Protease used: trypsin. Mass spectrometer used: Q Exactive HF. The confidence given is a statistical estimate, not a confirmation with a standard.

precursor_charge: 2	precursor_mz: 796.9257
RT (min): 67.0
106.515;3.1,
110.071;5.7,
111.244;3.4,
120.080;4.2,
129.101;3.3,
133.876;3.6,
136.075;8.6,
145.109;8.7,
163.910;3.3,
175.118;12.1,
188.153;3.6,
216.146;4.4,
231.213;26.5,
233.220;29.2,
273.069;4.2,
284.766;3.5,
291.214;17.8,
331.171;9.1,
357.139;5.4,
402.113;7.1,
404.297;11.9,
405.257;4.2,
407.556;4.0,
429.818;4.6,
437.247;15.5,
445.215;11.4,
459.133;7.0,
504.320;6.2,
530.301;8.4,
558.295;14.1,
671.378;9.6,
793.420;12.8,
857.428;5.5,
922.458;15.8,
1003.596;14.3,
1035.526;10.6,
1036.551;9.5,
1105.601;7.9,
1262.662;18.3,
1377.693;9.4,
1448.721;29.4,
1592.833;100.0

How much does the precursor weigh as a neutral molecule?
In daltons, 1591.837, from (m/z − 1.00728) × 2.

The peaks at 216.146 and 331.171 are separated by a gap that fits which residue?
It works out to 115.025, which fits asparagine (N) with deamidation (residue mass 115.027).

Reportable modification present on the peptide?
Yes, record an iTRAQ 4-plex tag on the N-terminus and deamidation on N2.

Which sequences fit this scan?
[iTRAQ4plex]-AN[Deamidated]GGLIEGIADYVR
Estimated confidence: high

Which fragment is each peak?
p at 1592.83 | y12 at 1262.66 | y8 at 922.46 | y3 at 437.25 | b5 at 558.30 | y7 at 793.42 | y1 at 175.12 | b4 at 445.22 | y9 at 1035.53 | b6 at 671.38 | y13 at 1377.69 | b2 at 331.17 | intact tag at 145.11 | immonium Y at 136.08 | a5 at 530.30 | b8 at 857.43 | b1 at 216.15 | a1 at 188.15

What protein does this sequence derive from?
Uncharacterized protein (TRITD_6Av1G019880, A0A9R0XTH1, Triticum turgidum), residues 132 to 145 (shared; other genes: 8).

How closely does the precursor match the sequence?
Calculated m/z: 796.9237; error: +2.6 ppm.

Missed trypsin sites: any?
Count: 0.